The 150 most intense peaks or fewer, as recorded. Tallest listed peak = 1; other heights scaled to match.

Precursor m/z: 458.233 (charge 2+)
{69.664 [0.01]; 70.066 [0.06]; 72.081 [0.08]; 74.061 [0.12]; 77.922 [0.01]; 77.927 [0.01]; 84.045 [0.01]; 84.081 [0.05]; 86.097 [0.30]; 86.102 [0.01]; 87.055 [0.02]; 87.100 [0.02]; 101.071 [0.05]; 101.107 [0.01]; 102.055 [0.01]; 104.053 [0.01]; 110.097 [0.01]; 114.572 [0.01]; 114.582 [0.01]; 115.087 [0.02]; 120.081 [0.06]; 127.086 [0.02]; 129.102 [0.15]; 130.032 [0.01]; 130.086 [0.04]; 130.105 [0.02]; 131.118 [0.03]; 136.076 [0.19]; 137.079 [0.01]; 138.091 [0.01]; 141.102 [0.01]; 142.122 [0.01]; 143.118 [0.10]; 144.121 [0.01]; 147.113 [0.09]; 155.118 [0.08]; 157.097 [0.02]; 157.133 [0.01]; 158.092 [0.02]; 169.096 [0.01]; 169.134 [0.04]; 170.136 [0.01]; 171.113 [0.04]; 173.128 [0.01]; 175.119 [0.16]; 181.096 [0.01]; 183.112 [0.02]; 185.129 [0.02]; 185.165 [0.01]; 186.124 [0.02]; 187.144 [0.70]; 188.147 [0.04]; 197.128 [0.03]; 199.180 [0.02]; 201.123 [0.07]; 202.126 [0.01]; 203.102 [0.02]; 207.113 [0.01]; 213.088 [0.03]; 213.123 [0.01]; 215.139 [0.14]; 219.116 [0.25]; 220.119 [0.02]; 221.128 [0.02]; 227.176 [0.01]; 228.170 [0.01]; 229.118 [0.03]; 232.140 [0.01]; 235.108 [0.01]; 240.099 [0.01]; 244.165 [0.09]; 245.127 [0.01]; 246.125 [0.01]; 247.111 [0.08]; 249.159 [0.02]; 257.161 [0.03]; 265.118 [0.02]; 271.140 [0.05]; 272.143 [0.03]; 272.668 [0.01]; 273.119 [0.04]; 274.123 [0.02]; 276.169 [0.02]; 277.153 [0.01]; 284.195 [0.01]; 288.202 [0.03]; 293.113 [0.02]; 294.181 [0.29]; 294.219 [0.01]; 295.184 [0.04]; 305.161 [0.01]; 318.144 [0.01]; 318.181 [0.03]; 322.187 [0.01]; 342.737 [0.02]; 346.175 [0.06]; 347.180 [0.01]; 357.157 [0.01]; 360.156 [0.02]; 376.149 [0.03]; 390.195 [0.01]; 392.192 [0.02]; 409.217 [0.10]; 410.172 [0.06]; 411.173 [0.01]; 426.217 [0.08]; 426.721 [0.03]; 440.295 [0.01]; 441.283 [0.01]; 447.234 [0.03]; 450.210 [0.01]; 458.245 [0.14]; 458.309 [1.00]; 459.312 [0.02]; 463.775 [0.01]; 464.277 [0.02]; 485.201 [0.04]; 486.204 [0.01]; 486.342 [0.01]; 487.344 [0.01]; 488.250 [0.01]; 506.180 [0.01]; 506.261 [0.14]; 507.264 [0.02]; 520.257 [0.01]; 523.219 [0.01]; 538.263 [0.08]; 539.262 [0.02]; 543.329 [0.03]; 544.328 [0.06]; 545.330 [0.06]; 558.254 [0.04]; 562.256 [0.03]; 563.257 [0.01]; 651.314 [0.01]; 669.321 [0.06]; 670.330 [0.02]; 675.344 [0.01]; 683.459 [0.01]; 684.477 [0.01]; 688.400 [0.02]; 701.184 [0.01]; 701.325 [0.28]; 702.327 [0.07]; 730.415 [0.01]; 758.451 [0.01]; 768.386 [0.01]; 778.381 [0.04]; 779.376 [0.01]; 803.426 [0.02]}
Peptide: TLYESFR (confidence 0.95)
Modifications: none
Theoretical neutral mass: 914.4498 Da
Bond coverage: 5 of 6
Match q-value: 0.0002
Organism: Psylliodes chrysocephalus
Matched peaks: 175.119 = y1 | 322.187 = y2 | 409.217 = y3 | 538.263 = y4 | 701.325 = y5 | 215.139 = b2 | 158.092 = y1-NH3 | 305.161 = y2-NH3 | 392.192 = y3-NH3 | 197.128 = b2-H2O | 74.061 = a1 | 187.144 = a2 | 207.113 = internal SF-CO | 235.108 = internal SF | 249.159 = internal LY-CO | 265.118 = internal YE-CO | 277.153 = internal LY | 293.113 = internal YE | 84.045 = immonium E-H2O | 86.097 = immonium L/I | 102.055 = immonium E | 120.081 = immonium F | 136.076 = immonium Y | 87.100 = immonium L/I isotope | 137.079 = immonium Y isotope | 188.147 = a2 isotope | 539.262 = y4 isotope | 702.327 = y5 isotope

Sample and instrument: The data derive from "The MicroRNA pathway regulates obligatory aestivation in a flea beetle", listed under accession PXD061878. In terms of species, the sample is from Psylliodes chrysocephalus. Sample details: material: whole body, adult females (pool of 4). The peptides come from proteins digested with trypsin. Instrument and fragmentation method: Q Exactive, HCD.